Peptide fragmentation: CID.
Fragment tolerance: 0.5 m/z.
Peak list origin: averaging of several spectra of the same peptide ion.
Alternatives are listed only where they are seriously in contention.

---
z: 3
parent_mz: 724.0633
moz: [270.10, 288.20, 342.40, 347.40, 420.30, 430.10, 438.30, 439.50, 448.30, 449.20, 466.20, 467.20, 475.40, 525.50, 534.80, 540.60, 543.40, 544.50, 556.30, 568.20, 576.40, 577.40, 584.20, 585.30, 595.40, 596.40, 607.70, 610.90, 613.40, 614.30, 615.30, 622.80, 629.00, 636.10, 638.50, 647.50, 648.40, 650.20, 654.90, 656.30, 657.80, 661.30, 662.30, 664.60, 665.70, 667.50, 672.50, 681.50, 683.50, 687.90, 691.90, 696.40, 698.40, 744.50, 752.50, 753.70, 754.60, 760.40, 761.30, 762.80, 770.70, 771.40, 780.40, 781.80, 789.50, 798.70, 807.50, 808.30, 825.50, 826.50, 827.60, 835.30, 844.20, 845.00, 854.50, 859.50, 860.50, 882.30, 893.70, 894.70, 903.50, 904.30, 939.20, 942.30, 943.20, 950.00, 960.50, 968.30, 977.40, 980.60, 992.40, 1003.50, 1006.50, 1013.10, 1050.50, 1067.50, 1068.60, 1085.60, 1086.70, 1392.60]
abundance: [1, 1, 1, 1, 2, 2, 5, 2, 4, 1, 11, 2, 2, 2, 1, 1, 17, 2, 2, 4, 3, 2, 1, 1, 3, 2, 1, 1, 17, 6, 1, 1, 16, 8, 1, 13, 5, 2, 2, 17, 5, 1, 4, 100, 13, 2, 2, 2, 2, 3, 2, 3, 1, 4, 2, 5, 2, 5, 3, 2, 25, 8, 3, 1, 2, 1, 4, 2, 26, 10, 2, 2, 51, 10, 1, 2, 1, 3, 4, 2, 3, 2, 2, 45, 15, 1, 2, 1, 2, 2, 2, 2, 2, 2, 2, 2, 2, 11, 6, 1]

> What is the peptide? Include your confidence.
EGTPVFLVGGKPEVLAQTEAK
Reliability: 0.99

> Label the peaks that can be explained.
y4 (448.30), y5 (576.40), y7 (760.40), y8 (859.50), y12²⁺ (636.10), y13²⁺ (664.60), y15²⁺ (770.70), y16²⁺ (844.20), y17²⁺ (893.70), y18²⁺ (942.30), b7 (744.50), b5-H2O (466.20), b6-H2O (613.40), b8-H2O (825.50), b18-H2O²⁺ (903.50), b20-H2O²⁺ (1003.50), y10²⁺ or b11²⁺ (543.40), y6 or b13-H2O²⁺ (647.50), b13²⁺ or y19-H2O³⁺ (656.30), y10 or b11 (1085.60), y4+i (449.20), b5-H2O+i (467.20), b6-H2O+i (614.30), y7+i (761.30), b8-H2O+i (826.50), y8+i (860.50)

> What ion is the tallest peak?
The peak at m/z 664.60 is the ion y13²⁺, which here means the last 13 residues (GGKPEVLAQTEAK), charge 2+.

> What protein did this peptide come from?
UDP-N-acetyl-D-mannosaminuronic acid transferase (wecG, P27836), residues 107 to 127.

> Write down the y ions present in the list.
y4, y5, y7, y8, y12, y13, y15, y16, y17 and y18.